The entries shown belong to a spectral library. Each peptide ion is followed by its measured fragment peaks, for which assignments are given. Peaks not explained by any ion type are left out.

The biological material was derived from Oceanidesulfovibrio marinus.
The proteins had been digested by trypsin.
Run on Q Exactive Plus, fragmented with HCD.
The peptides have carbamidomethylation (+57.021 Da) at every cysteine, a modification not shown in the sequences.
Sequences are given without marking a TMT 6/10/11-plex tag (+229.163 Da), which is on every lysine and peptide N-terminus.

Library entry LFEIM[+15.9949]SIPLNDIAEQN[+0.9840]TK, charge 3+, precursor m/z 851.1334
* 1472.775 -> 210 (y11);
* 1079.599 -> 654 (b7);
* 1061.590 -> 384 (b7-H2O);
* 1051.607 -> 123 (a7);
* 1033.576 -> 133 (y7);
* 966.514 -> 498 (b6);
* 948.504 -> 274 (b6-H2O);
* 920.487 -> 521 (y6);
* 879.484 -> 200 (b5);
* 849.450 -> 306 (y5);
* 736.889 -> 184 (y11++);
* 732.448 -> 453 (b4);
* 720.406 -> 301 (y4);
* 703.383 -> 136 (y4-NH3);
* 619.363 -> 239 (b3);
* 592.349 -> 736 (y3);
* 553.296 -> 138 (int PLNDI);
* 477.322 -> 1000 (y2);
* 440.213 -> 967 (int PLND);
* 376.275 -> 857 (y1);
* 351.701 -> 105 (y4-H2O++);
* 343.253 -> 103 (b1);
* 343.161 -> 128 (int LND);
* 325.186 -> 285 (int PLN);
* 230.170 -> 344 (whole tag);
* 120.081 -> 217 (immonium F)
Match confidence: high, 99%

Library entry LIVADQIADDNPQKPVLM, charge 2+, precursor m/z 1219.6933
* 1980.131 -> 52 (b14);
* 1883.977 -> 62 (y15);
* 1697.906 -> 62 (y13);
* 1622.870 -> 51 (b13);
* 1569.851 -> 46 (y12);
* 1456.766 -> 121 (y11);
* 1397.746 -> 169 (b11);
* 1385.730 -> 61 (y10);
* 1283.705 -> 217 (b10);
* 1270.704 -> 106 (y9);
* 1211.181 -> 176 (p-NH3++);
* 1210.687 -> 87 (p-H2O++);
* 1168.677 -> 148 (b9);
* 1155.675 -> 236 (y8);
* 1145.165 -> 221 (b17++);
* 1088.623 -> 225 (b16++);
* 1053.651 -> 109 (b8);
* 1041.633 -> 308 (y7);
* 990.562 -> 1000 (b14++);
* 982.620 -> 224 (b7);
* 982.052 -> 80 (b14-NH3++);
* 869.529 -> 265 (b6);
* 816.521 -> 178 (y5);
* 741.470 -> 602 (b5);
* 697.419 -> 134 (int NPQK);
* 626.443 -> 255 (b4);
* 583.377 -> 74 (int PQK);
* 555.406 -> 437 (b3);
* 527.412 -> 51 (a3);
* 459.263 -> 127 (y4);
* 456.337 -> 500 (b2);
* 428.343 -> 51 (a2);
* 343.254 -> 433 (b1);
* 315.259 -> 102 (a1);
* 263.142 -> 55 (y2);
* 230.170 -> 636 (whole tag);
* 230.077 -> 47 (int DN);
* 197.128 -> 86 (int PV);
* 169.133 -> 52 (int PV-CO)
Match confidence: high, 99%

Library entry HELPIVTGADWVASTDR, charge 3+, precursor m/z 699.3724
* 1178.543 -> 210 (y11);
* 1077.495 -> 240 (y10);
* 1020.473 -> 101 (y9);
* 949.437 -> 186 (y8);
* 918.559 -> 179 (b6);
* 834.410 -> 302 (y7);
* 648.331 -> 353 (y6);
* 631.851 -> 142 (b10++);
* 609.355 -> 1000 (b3);
* 549.262 -> 541 (y5);
* 501.303 -> 126 (b7-H2O++);
* 496.271 -> 285 (b2);
* 478.225 -> 188 (y4);
* 459.784 -> 195 (b6++);
* 410.249 -> 467 (b5++);
* 353.707 -> 560 (b4++);
* 345.139 -> 143 (int TGAD);
* 305.181 -> 316 (b3++);
* 230.170 -> 712 (whole tag);
* 211.144 -> 216 (int LP);
* 183.149 -> 380 (int LP-CO);
* 175.119 -> 759 (y1);
* 159.091 -> 505 (immonium W);
* 158.092 -> 141 (y1-NH3);
* 110.071 -> 133 (immonium H)
Match confidence: high, 99%

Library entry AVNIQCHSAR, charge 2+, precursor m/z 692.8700
* 1084.530 -> 198 (y9);
* 985.469 -> 256 (y8);
* 968.441 -> 80 (y8-NH3);
* 915.495 -> 127 (b6);
* 871.415 -> 97 (y7);
* 758.334 -> 88 (y6);
* 755.459 -> 128 (b5);
* 684.358 -> 682 (p-NH3++);
* 683.861 -> 214 (p-H2O++);
* 630.278 -> 118 (y5);
* 627.403 -> 137 (b4);
* 596.808 -> 78 (b9-H2O++);
* 570.295 -> 188 (b8++);
* 526.780 -> 83 (b7++);
* 514.319 -> 223 (b3);
* 470.247 -> 83 (y4);
* 400.275 -> 257 (b2);
* 372.282 -> 97 (a2);
* 333.188 -> 114 (y3);
* 301.206 -> 641 (b1);
* 273.212 -> 205 (a1);
* 246.156 -> 124 (y2);
* 230.170 -> 569 (whole tag);
* 175.119 -> 1000 (y1);
* 158.092 -> 109 (y1-NH3);
* 112.087 -> 72 (immonium R-NH3);
* 110.072 -> 250 (immonium H)
Match confidence: high, 99%